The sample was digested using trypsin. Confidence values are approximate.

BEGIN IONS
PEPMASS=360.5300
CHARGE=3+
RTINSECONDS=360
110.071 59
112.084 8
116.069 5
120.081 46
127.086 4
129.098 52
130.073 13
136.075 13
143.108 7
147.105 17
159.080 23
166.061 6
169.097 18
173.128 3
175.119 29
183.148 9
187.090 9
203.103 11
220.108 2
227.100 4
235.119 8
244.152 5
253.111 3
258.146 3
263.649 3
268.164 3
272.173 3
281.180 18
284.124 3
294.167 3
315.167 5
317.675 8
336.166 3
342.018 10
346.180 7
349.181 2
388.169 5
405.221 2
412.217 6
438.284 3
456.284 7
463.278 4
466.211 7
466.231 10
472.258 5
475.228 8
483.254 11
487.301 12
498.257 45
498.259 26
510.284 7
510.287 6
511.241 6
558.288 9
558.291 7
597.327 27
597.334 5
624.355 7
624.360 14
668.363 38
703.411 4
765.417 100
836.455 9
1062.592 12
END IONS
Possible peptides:
1) KDAPAVHWR, 99%
Modified residues: none | Molecular formula: C49H74N16O12 | Calculated monoisotopic mass: 1078.5672 Da | Precursor mass error: +0.9 ppm | Matched intensity: 45% | Backbone bonds with an ion: 6 of 8 | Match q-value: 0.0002
Interpreted peaks:
* 110.071 = H immonium
* 169.097 = internal AP
* 175.119 = y1
* 227.100 = b2-NH3
* 268.164 = internal PAV
* 284.124 = internal DAP
* 315.167 = b3
* 405.221 = internal PAVH
* 412.217 = b4
* 466.231 = b5-NH3
* 483.254 = b5
* 498.257 = y3
* 597.327 = y4
* 668.363 = y5
* 765.417 = y6
* 836.455 = y7